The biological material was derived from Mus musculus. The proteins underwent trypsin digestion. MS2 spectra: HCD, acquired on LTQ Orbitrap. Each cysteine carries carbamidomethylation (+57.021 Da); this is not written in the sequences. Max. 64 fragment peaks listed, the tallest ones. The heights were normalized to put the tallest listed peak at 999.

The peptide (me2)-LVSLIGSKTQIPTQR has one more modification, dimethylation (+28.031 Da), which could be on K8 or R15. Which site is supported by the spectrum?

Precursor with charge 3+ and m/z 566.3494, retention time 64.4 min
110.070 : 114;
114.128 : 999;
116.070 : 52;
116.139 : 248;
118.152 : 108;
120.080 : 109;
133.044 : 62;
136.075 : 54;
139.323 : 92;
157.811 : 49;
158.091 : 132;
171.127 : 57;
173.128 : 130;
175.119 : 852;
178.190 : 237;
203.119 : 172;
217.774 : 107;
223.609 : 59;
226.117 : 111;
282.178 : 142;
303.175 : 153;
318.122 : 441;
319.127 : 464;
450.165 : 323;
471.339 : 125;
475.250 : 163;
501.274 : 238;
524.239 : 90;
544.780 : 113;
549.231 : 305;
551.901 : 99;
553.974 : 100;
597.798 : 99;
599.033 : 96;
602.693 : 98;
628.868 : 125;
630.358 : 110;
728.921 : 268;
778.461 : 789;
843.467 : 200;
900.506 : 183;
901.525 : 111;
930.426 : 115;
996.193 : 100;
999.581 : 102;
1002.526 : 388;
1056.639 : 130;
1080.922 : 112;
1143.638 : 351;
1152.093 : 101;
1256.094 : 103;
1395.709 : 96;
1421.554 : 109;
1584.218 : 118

The modification is assigned to K8: (me2)-LVSLIGSK(me2)TQIPTQR. Fits K8, not R15: y1 at 175.119, y4 at 501.274 and y7 at 843.467.

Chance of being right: 90%
Fragment ions:
114.128: a1
158.091: y1-17
175.119: y1
303.175: y2
501.274: y4
628.868: y11^2
728.921: y13^2
778.461: y14^2
843.467: y7
999.581: y8
1143.638: y10